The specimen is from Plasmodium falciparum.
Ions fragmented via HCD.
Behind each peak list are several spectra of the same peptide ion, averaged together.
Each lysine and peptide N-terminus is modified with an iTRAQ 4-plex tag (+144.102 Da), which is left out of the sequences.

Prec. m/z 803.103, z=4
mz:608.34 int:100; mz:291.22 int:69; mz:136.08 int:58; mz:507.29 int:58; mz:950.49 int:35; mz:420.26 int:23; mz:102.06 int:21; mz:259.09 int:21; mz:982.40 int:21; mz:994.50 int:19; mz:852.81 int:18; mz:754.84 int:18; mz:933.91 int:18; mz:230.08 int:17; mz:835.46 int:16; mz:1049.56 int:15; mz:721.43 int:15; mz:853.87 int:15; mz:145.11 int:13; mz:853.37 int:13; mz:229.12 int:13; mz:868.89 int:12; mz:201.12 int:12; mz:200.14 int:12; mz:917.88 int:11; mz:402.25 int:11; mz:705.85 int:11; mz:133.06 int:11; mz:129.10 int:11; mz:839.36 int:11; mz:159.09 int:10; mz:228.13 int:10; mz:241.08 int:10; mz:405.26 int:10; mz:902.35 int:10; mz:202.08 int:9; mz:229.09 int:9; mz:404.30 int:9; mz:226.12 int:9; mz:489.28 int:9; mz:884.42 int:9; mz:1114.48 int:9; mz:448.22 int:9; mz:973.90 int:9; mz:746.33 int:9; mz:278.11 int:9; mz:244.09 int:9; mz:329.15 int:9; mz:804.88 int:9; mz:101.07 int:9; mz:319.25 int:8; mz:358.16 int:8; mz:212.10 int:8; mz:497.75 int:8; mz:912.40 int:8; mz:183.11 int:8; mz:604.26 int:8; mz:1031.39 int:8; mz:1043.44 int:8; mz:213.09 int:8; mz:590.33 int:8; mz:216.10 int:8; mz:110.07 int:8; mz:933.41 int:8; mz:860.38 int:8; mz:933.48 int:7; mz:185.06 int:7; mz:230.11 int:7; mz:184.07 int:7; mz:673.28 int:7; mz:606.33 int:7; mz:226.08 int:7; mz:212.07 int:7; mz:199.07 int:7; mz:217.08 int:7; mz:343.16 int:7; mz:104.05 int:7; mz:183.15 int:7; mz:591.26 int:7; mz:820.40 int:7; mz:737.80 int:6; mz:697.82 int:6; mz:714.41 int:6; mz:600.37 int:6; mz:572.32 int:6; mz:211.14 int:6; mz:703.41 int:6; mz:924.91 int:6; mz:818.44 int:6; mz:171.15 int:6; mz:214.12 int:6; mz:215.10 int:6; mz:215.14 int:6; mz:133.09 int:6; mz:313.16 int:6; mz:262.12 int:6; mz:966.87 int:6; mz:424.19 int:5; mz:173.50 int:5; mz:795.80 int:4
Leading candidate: KNS[Phospho]NT[Phospho]VDSS[Phospho]ENVEEVVDNLTSEK
How sure: 0.50
Other possibilities: KNS[Phospho]NT[Phospho]VDS[Phospho]SENVEEVVDNLTSEK, 0.45
Ions assigned, assuming the first:
  102.06 Imm-E
  145.11 intact tag
  199.07 SE-H2O internal
  200.14 NL-CO internal
  201.12 VE-CO internal
  202.08 DN-CO internal
  214.12 NV internal
  215.10 VD internal
  215.14 LT internal
  216.10 EN-CO internal
  217.08 SE internal
  226.08 EN-H2O internal
  228.13 NL internal
  229.12 VE internal
  230.08 DN internal
  241.08 EE-H2O internal
  244.09 EN internal
  259.09 EE internal
  291.22 y1
  329.15 VDN internal
  343.16 ENV internal
  358.16 VEE internal
  402.25 y2-H2O
  420.26 y2
  448.22 b5-H3PO4(2+)
  489.28 y3-H2O
  497.75 b6-H3PO4(2+)
  507.29 y3
  590.33 y4-H2O
  600.37 b3-H3PO4
  604.26 b7(2+)
  608.34 y4
  703.41 y5-H2O
  714.41 b4-H3PO4
  721.43 y5
  818.44 y6-NH3
  835.46 y6
  852.81 b11(2+)
  853.37 b12-H3PO4(2+)
  853.87 b12-H3PO4(2+) M+1
  902.35 b12(2+)
  917.88 b13-H3PO4(2+)
  950.49 y7
  966.87 b13(2+)
  982.40 b14-H3PO4(2+)
  994.50 b6-H3PO4
  1031.39 b14(2+)
  1049.56 y8